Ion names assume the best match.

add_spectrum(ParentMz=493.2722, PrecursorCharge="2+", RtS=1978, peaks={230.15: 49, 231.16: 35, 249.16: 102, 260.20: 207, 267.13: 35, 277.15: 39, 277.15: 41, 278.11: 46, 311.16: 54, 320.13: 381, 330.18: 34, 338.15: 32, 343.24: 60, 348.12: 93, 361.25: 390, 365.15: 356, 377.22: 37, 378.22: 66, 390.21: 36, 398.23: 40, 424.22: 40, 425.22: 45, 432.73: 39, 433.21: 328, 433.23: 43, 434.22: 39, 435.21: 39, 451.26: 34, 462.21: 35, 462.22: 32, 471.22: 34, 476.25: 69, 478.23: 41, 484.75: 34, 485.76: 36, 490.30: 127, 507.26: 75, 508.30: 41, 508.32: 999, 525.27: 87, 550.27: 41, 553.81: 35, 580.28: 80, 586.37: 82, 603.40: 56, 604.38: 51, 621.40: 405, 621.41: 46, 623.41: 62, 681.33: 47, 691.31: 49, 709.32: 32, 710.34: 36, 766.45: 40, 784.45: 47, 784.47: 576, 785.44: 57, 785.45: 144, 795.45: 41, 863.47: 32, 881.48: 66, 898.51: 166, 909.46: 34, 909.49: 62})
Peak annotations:
  260.20 y2 +KL
  361.25 y3 +T
  508.32 y4 +F
  621.40 y5 +L
  784.47 y6 +Y
  898.51 y7 +N
  365.15 b3 +SNY
  478.23 b4 +L
  343.24 y3-H2O
  490.30 y4-H2O
  603.40 y5-H2O
  766.45 y6-H2O
  881.48 y7-NH3
  348.12 b3-NH3
  709.32 b6-NH3
  484.75 parent-NH3^2+
  230.15 internal TK
  249.16 internal YL-CO
  277.15 internal YL
  278.11 internal NY
  377.22 internal FTK
  424.22 internal YLF
Proposed peptides: {"SNYLFTKL": 0.99}
Mods: none
Monoisotopic mass: 984.5280 Da
Error: +1.8 ppm
Matched intensity: 60%
Bond coverage: 6 of 7
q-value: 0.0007
Taxon: Mus musculus
Measured neutral mass: 984.530 Da
Order not fixed by the main ion series: K7-L8

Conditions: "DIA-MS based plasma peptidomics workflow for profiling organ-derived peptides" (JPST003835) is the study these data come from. The sample analysed here came from Mus musculus. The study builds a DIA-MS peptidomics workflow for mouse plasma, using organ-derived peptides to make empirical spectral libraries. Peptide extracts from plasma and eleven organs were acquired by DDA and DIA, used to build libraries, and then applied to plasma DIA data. The sample: material: liver; extract: endogenous peptide extract. Take into account that no protease digestion was applied to these peptides. Spectrometer: timsTOF HT.